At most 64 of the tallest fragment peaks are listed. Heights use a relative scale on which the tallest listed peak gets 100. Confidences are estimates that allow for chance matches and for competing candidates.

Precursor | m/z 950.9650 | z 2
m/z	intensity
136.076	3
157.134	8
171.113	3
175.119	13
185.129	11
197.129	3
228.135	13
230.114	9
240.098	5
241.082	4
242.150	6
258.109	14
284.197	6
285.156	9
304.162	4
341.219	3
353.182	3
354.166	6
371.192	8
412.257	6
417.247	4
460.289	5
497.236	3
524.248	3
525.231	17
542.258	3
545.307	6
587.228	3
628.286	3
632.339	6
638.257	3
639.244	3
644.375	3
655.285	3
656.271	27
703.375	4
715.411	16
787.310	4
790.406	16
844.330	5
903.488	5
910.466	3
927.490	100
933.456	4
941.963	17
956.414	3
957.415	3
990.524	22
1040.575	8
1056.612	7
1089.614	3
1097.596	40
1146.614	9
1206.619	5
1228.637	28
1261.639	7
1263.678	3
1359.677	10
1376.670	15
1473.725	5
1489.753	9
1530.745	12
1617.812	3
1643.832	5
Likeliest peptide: QELGNMMGIPDAVQLER
P(correct): 0.99
PTMs: none | Molecular formula: C79H133N23O27S2 | Mass error: -1.5 ppm | Bond coverage: 14 of 16 | Protein match: DNA primase (dnaG, A0A6L9JMP4) | Neutral mass: 1899.915 Da | Order not shown by the fragments: Q1-E2, P10-D11
What each peak is: 171.113 internal LG, 175.119 y1, 228.135 internal VQ, 230.114 a2, 240.098 b2-H2O, 241.082 b2-NH3, 242.150 internal QL, 258.109 b2, 285.156 internal LGN, 304.162 y2, 341.219 internal VQL, 353.182 b3-H2O, 354.166 b3-NH3, 371.192 b3, 412.257 internal AVQL, 417.247 y3, 524.248 b5-H2O, 525.231 b5-NH3, 542.258 b5, 545.307 y4, 644.375 y5, 655.285 b6-H2O, 656.271 b6-NH3, 715.411 y6, 787.310 b7-NH3, 844.330 b8-NH3, 910.466 y8-NH3, 927.490 y8, 941.963 p-H2O 2+, 957.415 b9-NH3, 1040.575 y9, 1097.596 y10, 1228.637 y11, 1359.677 y12, 1473.725 y13, 1530.745 y14, 1643.832 y15

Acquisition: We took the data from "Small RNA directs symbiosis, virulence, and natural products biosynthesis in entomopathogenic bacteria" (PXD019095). Organism: Photorhabdus laumondii. The protein sample was treated with trypsin for digestion. Mass spectrometer: Q Exactive.